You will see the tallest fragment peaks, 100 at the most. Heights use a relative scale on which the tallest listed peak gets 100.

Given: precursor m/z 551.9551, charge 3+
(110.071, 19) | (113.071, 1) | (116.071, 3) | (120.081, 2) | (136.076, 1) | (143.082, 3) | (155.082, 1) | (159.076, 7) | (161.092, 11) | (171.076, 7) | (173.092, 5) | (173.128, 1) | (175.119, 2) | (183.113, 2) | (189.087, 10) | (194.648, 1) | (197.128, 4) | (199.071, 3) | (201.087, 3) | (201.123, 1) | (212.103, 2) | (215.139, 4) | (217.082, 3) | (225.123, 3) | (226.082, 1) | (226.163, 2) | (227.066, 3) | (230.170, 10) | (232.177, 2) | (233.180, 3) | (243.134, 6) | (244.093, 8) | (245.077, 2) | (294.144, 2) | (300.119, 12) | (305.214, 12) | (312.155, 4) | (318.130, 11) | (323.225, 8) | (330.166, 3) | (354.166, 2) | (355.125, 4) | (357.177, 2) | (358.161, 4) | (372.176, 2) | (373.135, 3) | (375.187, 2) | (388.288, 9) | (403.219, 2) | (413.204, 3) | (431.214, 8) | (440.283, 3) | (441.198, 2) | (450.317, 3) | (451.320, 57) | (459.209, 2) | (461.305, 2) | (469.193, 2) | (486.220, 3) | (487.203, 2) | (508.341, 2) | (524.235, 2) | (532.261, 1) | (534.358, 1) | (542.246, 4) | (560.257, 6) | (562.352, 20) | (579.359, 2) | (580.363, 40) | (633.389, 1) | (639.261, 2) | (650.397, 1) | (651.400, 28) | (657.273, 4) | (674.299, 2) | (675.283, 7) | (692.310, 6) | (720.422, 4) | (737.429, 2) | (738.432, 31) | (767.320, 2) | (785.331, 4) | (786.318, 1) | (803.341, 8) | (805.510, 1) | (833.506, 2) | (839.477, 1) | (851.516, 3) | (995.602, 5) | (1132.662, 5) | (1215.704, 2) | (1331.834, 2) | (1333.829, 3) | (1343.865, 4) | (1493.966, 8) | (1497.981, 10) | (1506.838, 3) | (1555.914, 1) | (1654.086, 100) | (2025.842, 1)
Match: TSELEDQLSAEK(+304.21) [confident, 99%]
Elemental formula: C63[13C]7H117N15[15N]2O28 | Monoisotopic mass: 1652.8430 Da | Precursor error: +0.3 ppm | Matched intensity: 60% | Backbone bonds with an ion: 10 of 11 | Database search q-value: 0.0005 | Source protein: Cortactin-binding protein 2 (Cttnbp2, Q2IBD4) | Location: 205-216 | Taxon: Rattus norvegicus | Measured neutral mass: 1652.843 Da | Order not fixed by the main ion series: T1-S2
Identified fragments: 451.320 -> y1; 226.163 -> y1(2+); 580.363 -> y2; 651.400 -> y3; 738.432 -> y4; 851.516 -> y5; 189.087 -> b2; 318.130 -> b3; 431.214 -> b4; 560.257 -> b5; 675.283 -> b6; 803.341 -> b7; 562.352 -> y2-H2O; 633.389 -> y3-H2O; 720.422 -> y4-H2O; 833.506 -> y5-H2O; 171.076 -> b2-H2O; 300.119 -> b3-H2O; 413.204 -> b4-H2O; 542.246 -> b5-H2O; 657.273 -> b6-H2O; 785.331 -> b7-H2O; 786.318 -> b7-NH3; 161.092 -> a2; 403.219 -> a4; 532.261 -> a5; 159.076 -> int SA; 173.092 -> int AE-CO; 173.128 -> int LS-CO; 183.113 -> int LS-H2O; 199.071 -> int SE-H2O; 201.087 -> int AE; 201.123 -> int LS; 215.139 -> int EL-CO; 217.082 -> int SE; 225.123 -> int EL-H2O; 227.066 -> int ED-H2O; 243.134 -> int EL; 244.093 -> int DQ; 245.077 -> int ED; 312.155 -> int SEL-H2O; 330.166 -> int SEL; 354.166 -> int ELE-H2O; 355.125 -> int EDQ-H2O; 357.177 -> int DQL; 358.161 -> int LED; 372.176 -> int ELE; 373.135 -> int EDQ; 459.209 -> int SELE; 486.220 -> int LEDQ; 487.203 -> int ELED; 305.214 -> tag ion

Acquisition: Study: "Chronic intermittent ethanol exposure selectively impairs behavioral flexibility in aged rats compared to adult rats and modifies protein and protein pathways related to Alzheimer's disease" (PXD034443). The sample was taken from Rattus norvegicus. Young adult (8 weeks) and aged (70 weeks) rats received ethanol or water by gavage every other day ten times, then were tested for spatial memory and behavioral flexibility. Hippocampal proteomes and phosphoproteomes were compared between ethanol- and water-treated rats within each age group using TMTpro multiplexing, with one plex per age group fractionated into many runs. The protease used was trypsin. MS instrument: Q Exactive HF.